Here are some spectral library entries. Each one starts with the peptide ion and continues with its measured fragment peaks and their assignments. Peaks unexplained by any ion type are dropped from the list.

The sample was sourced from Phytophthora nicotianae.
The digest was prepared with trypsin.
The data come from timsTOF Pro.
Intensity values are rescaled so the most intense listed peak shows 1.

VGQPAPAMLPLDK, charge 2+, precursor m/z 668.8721
285.159 [0.030] "b3"
472.285 [0.092] "y4"
581.824 [0.036] "y11-H2O^2+"
585.369 [0.048] "y5"
590.821 [0.037] "y11^2+"
716.402 [0.022] "y6"
769.426 [0.025] "y7-H2O"
787.444 [0.080] "y7"
884.501 [0.417] "y8"
955.526 [0.079] "y9"
956.537 [0.088] "y9 iso1"
1052.581 [1.000] "y10"
Estimated confidence: confident, 99%